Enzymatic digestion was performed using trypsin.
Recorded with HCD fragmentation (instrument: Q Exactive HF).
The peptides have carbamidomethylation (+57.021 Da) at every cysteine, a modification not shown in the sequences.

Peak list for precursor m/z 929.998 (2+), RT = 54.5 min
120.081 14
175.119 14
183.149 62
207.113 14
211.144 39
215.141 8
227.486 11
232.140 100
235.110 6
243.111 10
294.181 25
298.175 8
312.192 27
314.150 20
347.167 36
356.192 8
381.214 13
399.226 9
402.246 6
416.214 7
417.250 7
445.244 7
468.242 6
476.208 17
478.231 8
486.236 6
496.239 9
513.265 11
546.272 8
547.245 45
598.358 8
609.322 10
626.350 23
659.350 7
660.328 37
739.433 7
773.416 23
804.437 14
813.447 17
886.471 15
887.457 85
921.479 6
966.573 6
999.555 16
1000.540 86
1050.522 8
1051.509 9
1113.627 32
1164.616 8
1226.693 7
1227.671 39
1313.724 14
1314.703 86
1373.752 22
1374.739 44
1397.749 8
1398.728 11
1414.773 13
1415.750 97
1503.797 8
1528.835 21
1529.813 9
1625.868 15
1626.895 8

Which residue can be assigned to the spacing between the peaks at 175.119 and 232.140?
For a gap of 57.021, the match is glycine (G), with residue mass 57.021.

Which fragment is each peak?
Imm-F 120.081, y1 175.119, a2 207.113, y2 232.140, b2 235.110, int PLT-18 294.181, int SPL 298.175, int PLT 312.192, b3-18 314.150, int SPLT 399.226, int LTSN 416.214, a4 417.250, b4 445.244, int PLTSN 513.265, y5 546.272, int PLTSNL 626.350, y6 659.350, y15-17(2+) 804.437, y8 886.471, precursor-17(2+) 921.479, y9 999.555, y11 1226.693, b12 1313.724, y13-17 1397.749, y13 1414.773

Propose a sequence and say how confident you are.
#1 FSPLTSNLINLLAENGR (confidence 0.99)

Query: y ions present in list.
y1, y2, y5, y6, y8, y9, y11 and y13.